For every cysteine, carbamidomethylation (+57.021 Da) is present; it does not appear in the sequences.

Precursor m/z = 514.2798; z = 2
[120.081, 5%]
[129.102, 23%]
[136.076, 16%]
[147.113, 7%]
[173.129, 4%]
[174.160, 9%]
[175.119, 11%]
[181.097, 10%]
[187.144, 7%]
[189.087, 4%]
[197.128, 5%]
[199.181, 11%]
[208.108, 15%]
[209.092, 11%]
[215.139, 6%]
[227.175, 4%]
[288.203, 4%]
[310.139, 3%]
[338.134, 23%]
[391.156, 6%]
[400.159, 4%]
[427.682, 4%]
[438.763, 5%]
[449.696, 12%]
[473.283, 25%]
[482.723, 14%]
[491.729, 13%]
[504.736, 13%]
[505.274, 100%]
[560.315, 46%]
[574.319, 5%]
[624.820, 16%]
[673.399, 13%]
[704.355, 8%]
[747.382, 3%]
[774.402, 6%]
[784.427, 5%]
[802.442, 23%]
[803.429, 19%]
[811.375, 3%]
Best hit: QPELSGQLR (almost certain, 99%)
Chemical formula: C43H74N14O15 | Monoisotopic mass: 1026.5458 Da | Precursor error: -0.7 ppm | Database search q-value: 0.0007 | Residues whose order the peaks leave open: Q1-P2, G6-Q7
Peak assignments: y1 175.119; y2 288.203; y4 473.283; y5 560.315; y6 673.399; y7 802.442; y7-H2O 784.427; b2-H2O 208.108; b2-NH3 209.092; b3-NH3 338.134; p-H2O 2+ 505.274

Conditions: Digestion of the proteins employed trypsin. The mass spectrometer was Q Exactive HF.